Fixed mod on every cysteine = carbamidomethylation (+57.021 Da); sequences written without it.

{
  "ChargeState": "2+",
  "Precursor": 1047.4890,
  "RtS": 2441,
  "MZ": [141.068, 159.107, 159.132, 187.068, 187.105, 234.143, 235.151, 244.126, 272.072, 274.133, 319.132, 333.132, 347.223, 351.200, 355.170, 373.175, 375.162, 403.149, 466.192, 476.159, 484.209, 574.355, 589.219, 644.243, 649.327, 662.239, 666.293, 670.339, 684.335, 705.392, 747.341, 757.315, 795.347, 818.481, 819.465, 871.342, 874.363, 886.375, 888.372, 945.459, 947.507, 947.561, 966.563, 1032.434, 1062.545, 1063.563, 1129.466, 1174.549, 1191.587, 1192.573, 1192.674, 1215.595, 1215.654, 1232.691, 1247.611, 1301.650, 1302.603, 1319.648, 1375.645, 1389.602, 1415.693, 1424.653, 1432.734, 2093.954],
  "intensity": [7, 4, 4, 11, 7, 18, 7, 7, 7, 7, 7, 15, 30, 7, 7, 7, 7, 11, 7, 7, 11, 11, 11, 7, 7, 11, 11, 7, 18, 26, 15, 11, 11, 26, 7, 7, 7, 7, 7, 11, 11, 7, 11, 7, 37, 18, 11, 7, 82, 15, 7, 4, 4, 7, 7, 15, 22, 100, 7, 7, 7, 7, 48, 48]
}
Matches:
* SVGEECIQEDELMNLLSK (confidence 99%)
Modified residues: only the fixed ones; Formula: C86H144N22O34S2; Precursor error: -1.1 ppm; Measured neutral mass: 2092.963 Da
What each peak is: b2 at 187.105, y2 at 234.143, b3 at 244.126, y3 at 347.223, b4 at 373.175, b5-H2O at 484.209, y5 at 574.355, b6-H2O at 644.243, b6 at 662.239, y6 at 705.392, b7-H2O at 757.315, y7 at 818.481, b8-NH3 at 886.375, y8 at 947.507, b9 at 1032.434, y9 at 1062.545, b10-H2O at 1129.466, y10-NH3 at 1174.549, y10 at 1191.587, y11-H2O at 1301.650, y11-NH3 at 1302.603, y11 at 1319.648, b12 at 1389.602, y12-NH3 at 1415.693, y12 at 1432.734, precursor at 2093.954

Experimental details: The analysed material came from Actinidia chinensis. Conditions of this sample: material: extracellular vesicles from pollen; treatment: germinated pollen; medium: germination medium (10% sucrose, boric acid, calcium nitrate). Proteolytic enzyme: trypsin. The peptides were measured on TripleTOF 6600.